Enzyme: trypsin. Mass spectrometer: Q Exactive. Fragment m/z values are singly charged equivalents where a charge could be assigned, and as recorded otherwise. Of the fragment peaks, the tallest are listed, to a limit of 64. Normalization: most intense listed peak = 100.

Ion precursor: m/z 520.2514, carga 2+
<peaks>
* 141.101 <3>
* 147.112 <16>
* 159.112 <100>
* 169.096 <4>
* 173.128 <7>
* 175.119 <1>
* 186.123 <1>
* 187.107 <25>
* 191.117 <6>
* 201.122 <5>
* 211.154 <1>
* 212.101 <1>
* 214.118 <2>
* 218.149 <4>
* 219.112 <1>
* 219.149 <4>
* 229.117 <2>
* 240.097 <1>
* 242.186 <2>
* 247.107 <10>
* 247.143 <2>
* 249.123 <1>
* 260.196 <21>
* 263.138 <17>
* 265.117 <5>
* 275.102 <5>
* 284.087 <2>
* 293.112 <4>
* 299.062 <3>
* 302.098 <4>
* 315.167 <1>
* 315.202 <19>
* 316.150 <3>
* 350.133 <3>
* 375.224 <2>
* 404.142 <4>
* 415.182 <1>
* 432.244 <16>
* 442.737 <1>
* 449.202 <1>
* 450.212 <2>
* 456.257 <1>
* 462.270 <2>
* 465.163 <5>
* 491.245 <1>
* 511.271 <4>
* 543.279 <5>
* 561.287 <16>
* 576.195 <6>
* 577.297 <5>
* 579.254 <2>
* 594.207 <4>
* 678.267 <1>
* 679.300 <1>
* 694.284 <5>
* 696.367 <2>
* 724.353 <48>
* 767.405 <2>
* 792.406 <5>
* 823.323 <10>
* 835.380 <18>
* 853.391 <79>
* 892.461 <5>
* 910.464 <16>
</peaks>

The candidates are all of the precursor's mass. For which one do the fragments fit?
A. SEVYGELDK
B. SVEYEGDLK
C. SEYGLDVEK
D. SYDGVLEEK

Selected: B, SVEYEGDLK.

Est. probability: 0.99
Peak assignments: 147.112 -> y1, 260.196 -> y2, 375.224 -> y3, 432.244 -> y4, 561.287 -> y5, 724.353 -> y6, 853.391 -> y7, 187.107 -> b2, 316.150 -> b3, 242.186 -> y2-H2O, 543.279 -> y5-H2O, 835.380 -> y7-H2O, 169.096 -> b2-H2O, 159.112 -> a2, 201.122 -> int(VE-CO), 229.117 -> int(VE), 265.117 -> int(EY-CO), 275.102 -> int(EY-H2O), 284.087 -> int(EGD-H2O), 293.112 -> int(EY), 302.098 -> int(EGD), 350.133 -> int(YEG), 415.182 -> int(EGDL), 465.163 -> int(YEGD)